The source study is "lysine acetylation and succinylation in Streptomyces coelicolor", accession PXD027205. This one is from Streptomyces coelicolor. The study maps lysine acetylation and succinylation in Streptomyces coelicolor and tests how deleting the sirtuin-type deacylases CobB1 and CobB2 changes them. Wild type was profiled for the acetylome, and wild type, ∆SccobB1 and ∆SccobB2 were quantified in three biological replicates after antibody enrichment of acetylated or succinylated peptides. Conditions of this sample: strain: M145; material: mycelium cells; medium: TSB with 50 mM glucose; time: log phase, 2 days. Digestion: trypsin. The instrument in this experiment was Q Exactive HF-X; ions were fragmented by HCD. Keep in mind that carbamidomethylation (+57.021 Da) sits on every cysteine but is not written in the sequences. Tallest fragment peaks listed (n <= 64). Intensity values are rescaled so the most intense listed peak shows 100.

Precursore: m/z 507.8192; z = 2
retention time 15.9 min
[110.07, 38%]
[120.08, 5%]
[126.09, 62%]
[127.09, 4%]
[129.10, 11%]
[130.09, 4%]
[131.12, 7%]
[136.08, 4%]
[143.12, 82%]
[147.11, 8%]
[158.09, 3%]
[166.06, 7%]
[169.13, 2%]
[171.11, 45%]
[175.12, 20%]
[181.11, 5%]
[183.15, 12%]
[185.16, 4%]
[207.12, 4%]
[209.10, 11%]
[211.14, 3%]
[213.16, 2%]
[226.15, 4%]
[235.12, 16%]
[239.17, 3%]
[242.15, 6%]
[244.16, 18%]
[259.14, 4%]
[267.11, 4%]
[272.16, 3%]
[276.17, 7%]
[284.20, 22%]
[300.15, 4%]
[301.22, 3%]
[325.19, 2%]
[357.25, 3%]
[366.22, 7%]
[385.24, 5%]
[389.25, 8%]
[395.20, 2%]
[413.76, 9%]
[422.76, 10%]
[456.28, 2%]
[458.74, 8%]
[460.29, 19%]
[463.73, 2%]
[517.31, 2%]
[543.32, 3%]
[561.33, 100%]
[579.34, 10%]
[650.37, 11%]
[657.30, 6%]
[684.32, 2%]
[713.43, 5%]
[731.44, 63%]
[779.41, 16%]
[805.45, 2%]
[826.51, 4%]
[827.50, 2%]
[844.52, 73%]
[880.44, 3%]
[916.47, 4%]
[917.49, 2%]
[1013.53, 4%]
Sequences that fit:
1. AVLK[Acetyl]TALTR: almost certain
Mods: acetylation on K4; Elemental formula: C45H83N13O13; Monoisotopic mass: 1013.6233 Da; Mass error: +0.5 ppm; Explained intensity: 70%; Bonds covered: 7 of 8; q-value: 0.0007; Protein: L-glutamate gamma-semialdehyde dehydrogenase (SCO5520, Q8CJR1); Order taken from the database: A1-V2
Fragment ions: 126.09: immonium K(ac)-NH3, 143.12: a2, 158.09: y1-NH3, 171.11: b2, 175.12: y1, 185.16: int VL-CO, 213.16: int VL, 244.16: int K[Acetyl]T-CO, 259.14: y2-NH3, 272.16: int K[Acetyl]T, 276.17: y2, 284.20: b3, 366.22: y6^2+, 385.24: int LK[Acetyl]T, 389.25: y3, 413.76: y7-H2O^2+, 422.76: y7^2+, 456.28: int LK[Acetyl]TA, 460.29: y4, 543.32: y5-H2O, 561.33: y5, 713.43: y6-H2O, 731.44: y6, 826.51: y7-H2O, 827.50: y7-NH3, 844.52: y7